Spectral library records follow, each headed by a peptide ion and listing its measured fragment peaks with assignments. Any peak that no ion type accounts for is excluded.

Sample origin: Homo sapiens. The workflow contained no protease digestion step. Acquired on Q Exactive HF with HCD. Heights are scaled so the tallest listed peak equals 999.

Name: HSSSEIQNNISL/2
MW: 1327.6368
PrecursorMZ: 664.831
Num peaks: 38
101.071 200 imm. Q
102.056 60 imm. E
110.072 510 imm. H
132.102 353 y1
200.140 164 internal NI-CO
201.099 66 internal NN-CO
201.124 275 y2-H2O
219.134 999 y2
225.099 302 b2
228.135 66 internal NI
229.094 310 internal NN
242.150 62 internal IQ
243.109 114 internal QN
312.130 77 b3
321.149 140 b6^2+
342.177 110 internal NNI
357.153 92 internal QNN
385.178 129 b7^2+
442.203 115 b8^2+
490.708 314 b9-NH3^2+
499.221 508 b9^2+
510.195 108 b5-H2O
528.206 470 b5
547.254 56 b10-NH3^2+
555.764 159 b10^2+
590.767 70 b11-NH3^2+
613.295 130 a6
623.281 137 b6-H2O
641.290 649 b6
751.339 80 b7-H2O
769.349 507 b7
883.393 270 b8
969.442 52 a9
980.413 119 b9-NH3
997.435 698 b9
1082.522 54 a10
1093.497 68 b10-NH3
1110.516 197 b10
Assignment confidence: 0.99

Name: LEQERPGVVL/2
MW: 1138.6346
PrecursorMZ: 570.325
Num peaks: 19
84.045 48 imm. E-H2O
86.097 999 imm. L/I
101.071 47 imm. Q
102.055 54 imm. E
132.102 87 y1
213.160 269 y2-H2O
215.139 156 a2
231.171 84 y2
243.134 94 b2
254.150 21 internal PGV
440.256 20 y8-H2O^2+
455.244 40 b8^2+
640.415 20 y6
656.336 31 b5
769.456 43 y7
810.413 22 b7
897.515 104 y8
1008.550 29 b9
1026.561 24 y9
Assignment confidence: 0.99

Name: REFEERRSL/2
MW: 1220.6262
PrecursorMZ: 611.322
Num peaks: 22
86.097 32 imm. L/I
112.087 33 imm. R-NH3
120.081 28 imm. F
286.151 41 b2
375.235 63 y3
468.749 21 y7^2+
493.746 25 b7-NH3^2+
502.258 198 b7^2+
531.337 86 y4
533.271 31 y8^2+
533.769 41 y8^2+ 13C
536.768 64 b8-H2O^2+
545.773 51 b8^2+
562.263 96 b4
602.316 462 parent-H2O^2+
602.809 999 parent-NH3^2+
642.370 20 y5-H2O
660.378 56 y5
663.310 26 a5
691.305 75 b5
847.402 30 b6
1065.532 25 y8
Assignment confidence: 0.99

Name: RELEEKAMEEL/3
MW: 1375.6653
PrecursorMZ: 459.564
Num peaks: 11
102.055 627 imm. E
104.053 212 imm. M
132.102 999 y1
243.134 238 y2-H2O
286.151 115 b2
399.235 182 b3
419.725 219 b7-H2O^2+
428.730 145 b7^2+
494.251 120 b8^2+
528.279 123 b4
785.418 102 b6
Assignment confidence: 0.99

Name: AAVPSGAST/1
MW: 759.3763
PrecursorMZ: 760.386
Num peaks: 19
70.066 169 imm. P
72.082 129 imm. V
143.082 41 b2
207.097 48 y2
216.098 32 internal SGA
224.103 50 internal PSG-H2O
242.114 118 internal PSG
242.150 72 b3
313.151 530 internal PSGA
317.146 52 y4-H2O
339.202 30 b4
400.183 188 internal PSGAS
422.190 34 y5
483.257 31 b6
501.230 115 y6-H2O
519.241 999 y6
526.299 30 a7
554.294 60 b7
618.311 47 y7
Assignment confidence: 0.99